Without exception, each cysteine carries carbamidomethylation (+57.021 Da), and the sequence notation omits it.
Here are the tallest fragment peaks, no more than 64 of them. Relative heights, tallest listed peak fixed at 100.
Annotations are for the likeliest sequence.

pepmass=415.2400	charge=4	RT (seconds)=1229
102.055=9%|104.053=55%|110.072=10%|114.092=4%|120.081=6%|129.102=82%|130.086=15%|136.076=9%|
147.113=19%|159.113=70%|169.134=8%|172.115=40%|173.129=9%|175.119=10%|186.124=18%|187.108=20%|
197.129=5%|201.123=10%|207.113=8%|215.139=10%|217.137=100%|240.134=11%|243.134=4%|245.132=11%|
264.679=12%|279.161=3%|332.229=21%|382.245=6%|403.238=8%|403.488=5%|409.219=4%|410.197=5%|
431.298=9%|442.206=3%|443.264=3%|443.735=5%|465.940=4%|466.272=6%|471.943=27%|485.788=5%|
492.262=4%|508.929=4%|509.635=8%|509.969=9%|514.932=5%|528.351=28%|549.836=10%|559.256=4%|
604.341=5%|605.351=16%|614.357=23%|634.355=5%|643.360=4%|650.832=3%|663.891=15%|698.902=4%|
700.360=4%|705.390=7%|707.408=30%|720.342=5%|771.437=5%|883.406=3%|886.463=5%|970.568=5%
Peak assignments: y1 +K at 147.113 | y3 +GK at 332.229 | y4 +V at 431.298 | y5 +P at 528.351 | y5(2+) at 264.679 | y7 +NE at 771.437 | y9 +AK at 970.568 | y9(2+) at 485.788 | y10(2+) +K at 549.836 | y11(2+) +E at 614.357 | y12(2+) +V at 663.891 | y13(2+) +S at 707.408 | y13(3+) at 471.943 | y14(3+) +I at 509.635 | b2 +MI at 245.132 | y1-H2O at 129.102 | y1-NH3 at 130.086 | y11-H2O(2+) at 605.351 | a2 at 217.137 | internal SV-CO at 159.113 | internal PV-CO at 169.134 | internal IS-CO at 173.129 | internal GK at 186.124 | internal SV at 187.108 | internal PV at 197.129 | internal IS at 201.123 | internal PVGK at 382.245 | imm. E at 102.055 | imm. M at 104.053 | y14(3+) iso1 at 509.969
Top hit: MISVEKAKNEPVGKK
Confidence: 99%
Alternatives: -
PTMs: none | Molecular formula: C72H128N20O22S | Theoretical neutral mass: 1656.9233 Da | Protein match: Scaffold attachment factor B1 (SAFB, Q15424) | Precursor neutral mass: 1656.931 Da | Order not shown by the fragments: A7-K8, N9-E10, G13-K14

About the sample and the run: The sample analysed here came from Homo sapiens. Sample details: strain: K562; material: nuclear fraction; extract: total protein; method: nanoLC-MS/MS Q Exactive Plus, data-dependent; fraction: unfractionated. The protease used was trypsin. Method used for fragmentation: HCD.